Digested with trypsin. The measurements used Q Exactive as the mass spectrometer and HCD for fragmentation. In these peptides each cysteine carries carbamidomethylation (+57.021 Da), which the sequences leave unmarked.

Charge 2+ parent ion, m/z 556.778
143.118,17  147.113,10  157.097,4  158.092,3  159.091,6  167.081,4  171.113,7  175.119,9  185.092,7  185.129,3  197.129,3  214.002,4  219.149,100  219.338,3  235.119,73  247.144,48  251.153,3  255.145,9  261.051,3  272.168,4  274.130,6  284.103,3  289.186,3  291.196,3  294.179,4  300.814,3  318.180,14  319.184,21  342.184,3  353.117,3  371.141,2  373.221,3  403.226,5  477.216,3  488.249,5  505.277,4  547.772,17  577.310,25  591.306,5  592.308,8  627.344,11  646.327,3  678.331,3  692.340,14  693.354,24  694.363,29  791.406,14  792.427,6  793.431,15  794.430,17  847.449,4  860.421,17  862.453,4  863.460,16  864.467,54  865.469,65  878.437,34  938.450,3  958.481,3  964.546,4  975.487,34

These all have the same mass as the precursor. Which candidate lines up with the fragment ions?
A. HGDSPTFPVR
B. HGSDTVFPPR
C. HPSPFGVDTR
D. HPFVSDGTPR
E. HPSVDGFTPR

Answer: E, HPSVDGFTPR. b and y ion matches: 4 for A, 5 for B, 8 for C, 8 for D and 11 for E.

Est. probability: 99%
Peaks accounted for: 235.119 = b2 | 878.437 = y8 | 975.487 = y9 | 577.310 = y5 | 860.421 = y8-H2O | 547.772 = parent-H2O++ | 791.406 = y7 | 692.340 = y6 | 255.145 = y2-NH3 | 175.119 = y1 | 488.249 = y9++ | 272.168 = y2 | 158.092 = y1-NH3 | 938.450 = b9 | 373.221 = y3